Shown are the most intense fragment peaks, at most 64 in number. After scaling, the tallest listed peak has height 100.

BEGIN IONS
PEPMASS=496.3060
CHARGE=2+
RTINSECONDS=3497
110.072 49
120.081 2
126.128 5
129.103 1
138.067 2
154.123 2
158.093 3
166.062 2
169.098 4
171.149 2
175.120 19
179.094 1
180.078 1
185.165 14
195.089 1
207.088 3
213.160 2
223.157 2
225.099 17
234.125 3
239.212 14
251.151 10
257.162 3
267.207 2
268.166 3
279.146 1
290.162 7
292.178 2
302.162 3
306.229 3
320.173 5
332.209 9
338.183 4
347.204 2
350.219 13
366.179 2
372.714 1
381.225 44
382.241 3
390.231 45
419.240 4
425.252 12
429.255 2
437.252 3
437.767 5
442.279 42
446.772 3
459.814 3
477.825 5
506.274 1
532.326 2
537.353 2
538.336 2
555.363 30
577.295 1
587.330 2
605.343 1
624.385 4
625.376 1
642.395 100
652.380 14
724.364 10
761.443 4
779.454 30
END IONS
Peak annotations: 175.120 [y1 +R] | 442.279 [y4 +PAV] | 555.363 [y5 +L] | 642.395 [y6 +S] | 779.454 [y7 +H] | 390.231 [y7^2+] | 446.772 [y8^2+ +L] | 213.160 [b2 +VL] | 350.219 [b3 +H] | 437.252 [b4 +S] | 158.093 [y1-NH3] | 257.162 [y2-NH3] | 425.252 [y4-NH3] | 538.336 [y5-NH3] | 624.385 [y6-H2O] | 761.443 [y7-H2O] | 381.225 [y7-H2O^2+] | 437.767 [y8-H2O^2+] | 332.209 [b3-H2O] | 419.240 [b4-H2O] | 532.326 [b5-H2O] | 185.165 [a2] | 169.098 [int PA] | 207.088 [int HS-H2O] | 223.157 [int LH-CO] | 225.099 [int HS] | 251.151 [int LH] | 268.166 [int PAV] | 320.173 [int LHS-H2O] | 338.183 [int LHS] | 110.072 [imm. H]
Candidate: VLHSLPAVR
ID confidence: very high, 99%
Modifications: none; Monoisotopic mass: 990.5974 Da; Mass error: -0.0 ppm; Matched intensity: 82%; Cleavages seen: 6 of 8; Protein: 26S proteasome non-ATPase regulatory subunit 6 (PSMD6, Q15008); Protein positions: 249-257; Taxon: Homo sapiens; Precursor neutral mass: 990.597 Da; Residues the ladder does not order: P6-V8

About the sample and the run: The sample analysed here came from Homo sapiens. Method used for fragmentation: HCD.